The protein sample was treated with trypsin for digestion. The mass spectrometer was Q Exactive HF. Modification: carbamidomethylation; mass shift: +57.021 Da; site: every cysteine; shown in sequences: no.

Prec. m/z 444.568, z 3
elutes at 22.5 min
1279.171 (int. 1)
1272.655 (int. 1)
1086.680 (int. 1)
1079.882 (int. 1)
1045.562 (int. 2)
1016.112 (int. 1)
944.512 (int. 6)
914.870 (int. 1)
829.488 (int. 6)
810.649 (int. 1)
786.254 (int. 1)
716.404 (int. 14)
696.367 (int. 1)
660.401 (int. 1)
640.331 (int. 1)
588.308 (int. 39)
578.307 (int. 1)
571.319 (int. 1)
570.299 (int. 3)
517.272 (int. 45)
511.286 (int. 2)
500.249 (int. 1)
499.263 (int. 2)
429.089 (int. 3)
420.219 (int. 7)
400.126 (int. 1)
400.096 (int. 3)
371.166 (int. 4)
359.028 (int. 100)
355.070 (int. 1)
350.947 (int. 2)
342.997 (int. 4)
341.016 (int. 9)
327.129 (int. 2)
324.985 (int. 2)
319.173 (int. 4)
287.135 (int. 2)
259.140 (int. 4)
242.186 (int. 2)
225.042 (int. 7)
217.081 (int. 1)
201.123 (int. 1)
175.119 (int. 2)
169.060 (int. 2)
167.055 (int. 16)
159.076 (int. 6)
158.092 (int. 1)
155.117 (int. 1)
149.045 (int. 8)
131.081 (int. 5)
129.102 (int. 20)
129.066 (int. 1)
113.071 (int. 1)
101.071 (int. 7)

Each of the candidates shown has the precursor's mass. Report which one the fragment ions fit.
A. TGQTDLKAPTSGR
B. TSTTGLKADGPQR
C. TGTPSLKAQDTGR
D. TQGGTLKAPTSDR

A, that is, TGQTDLKAPTSGR. The b and y ions that match come to 12 for A, 1 for B, 3 for C and 3 for D.

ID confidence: almost certain
Assigned peaks:
- y_1, 175.119
- y_3, 319.173
- y_4, 420.219
- y_5, 517.272
- y_5(2+), 259.140
- y_6, 588.308
- y_7, 716.404
- y_8, 829.488
- y_9, 944.512
- y_10, 1045.562
- b_2, 159.076
- b_3, 287.135
- y_1-NH3, 158.092
- y_5-H2O, 499.263
- y_5-NH3, 500.249
- y_6-H2O, 570.299
- y_11-H2O(2+), 578.307
- a_2, 131.081
- internal TD, 217.081
- internal LK, 242.186
- imm. Q, 101.071